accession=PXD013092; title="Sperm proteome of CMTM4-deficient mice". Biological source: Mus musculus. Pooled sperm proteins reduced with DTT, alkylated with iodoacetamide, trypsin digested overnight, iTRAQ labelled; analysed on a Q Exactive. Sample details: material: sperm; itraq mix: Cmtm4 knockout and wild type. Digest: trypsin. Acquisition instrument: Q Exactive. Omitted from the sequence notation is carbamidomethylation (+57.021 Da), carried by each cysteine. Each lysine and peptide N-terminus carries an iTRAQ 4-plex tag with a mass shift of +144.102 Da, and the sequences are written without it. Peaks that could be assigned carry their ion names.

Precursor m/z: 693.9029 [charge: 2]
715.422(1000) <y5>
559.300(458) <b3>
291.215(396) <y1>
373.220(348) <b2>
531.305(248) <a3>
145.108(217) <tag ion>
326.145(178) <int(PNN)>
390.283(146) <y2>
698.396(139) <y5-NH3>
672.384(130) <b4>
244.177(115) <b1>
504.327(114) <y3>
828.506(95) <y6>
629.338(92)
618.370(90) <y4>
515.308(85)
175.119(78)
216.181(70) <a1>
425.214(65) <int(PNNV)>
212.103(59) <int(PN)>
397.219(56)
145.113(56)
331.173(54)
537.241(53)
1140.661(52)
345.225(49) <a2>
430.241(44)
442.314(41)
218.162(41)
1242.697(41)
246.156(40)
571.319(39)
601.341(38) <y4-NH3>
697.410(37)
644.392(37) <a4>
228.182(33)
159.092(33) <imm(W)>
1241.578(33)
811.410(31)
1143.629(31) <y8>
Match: VEWIPNNVK
Assignment confidence: secure
Mods: only the fixed ones
Mass error: +0.1 ppm
Explained intensity: 82%
Cleavages seen: 8 of 8
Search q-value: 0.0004
Cleavage: one end was not made by the enzyme
Order not fixed by the main ion series: none